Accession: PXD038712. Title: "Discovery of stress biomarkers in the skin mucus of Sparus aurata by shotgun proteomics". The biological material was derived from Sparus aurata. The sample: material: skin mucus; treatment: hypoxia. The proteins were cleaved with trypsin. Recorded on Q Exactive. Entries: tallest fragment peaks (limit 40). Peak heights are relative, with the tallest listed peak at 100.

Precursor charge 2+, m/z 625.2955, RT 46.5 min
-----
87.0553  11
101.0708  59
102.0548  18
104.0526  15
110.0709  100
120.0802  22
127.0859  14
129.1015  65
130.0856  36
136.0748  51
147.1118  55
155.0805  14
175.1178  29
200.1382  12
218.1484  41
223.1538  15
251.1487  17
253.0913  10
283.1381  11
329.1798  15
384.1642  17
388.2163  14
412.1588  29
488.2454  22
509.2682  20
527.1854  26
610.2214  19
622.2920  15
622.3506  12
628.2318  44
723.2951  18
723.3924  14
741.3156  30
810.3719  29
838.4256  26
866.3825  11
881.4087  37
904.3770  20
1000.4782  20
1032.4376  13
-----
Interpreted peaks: y1 +K (147.1118), y2 +A (218.1484), y4 +YQ (509.2682), y5 +L (622.3506), y6 +T (723.3924), y7 +D (838.4256), y8^2 +H (488.2454), b3 +[Gln->pyro-Glu]-QYH (412.1588), b4 +D (527.1854), b5 +T (628.2318), b6 +L (741.3156), b7 +Y (904.3770), b8 +Q (1032.4376), y1-H2O (129.1015), y1-NH3 (130.0856), y2-H2O (200.1382), y3-NH3 (329.1798), b5-H2O (610.2214), a3 (384.1642), internal HD (253.0913), imm. Q (101.0708), imm. H (110.0709), imm. Y (136.0748)
Sequence: [Gln->pyro-Glu]-QYHDTLYQAK - 0.99
Theoretical neutral mass: 1248.5775 Da
Intensity explained: 70%
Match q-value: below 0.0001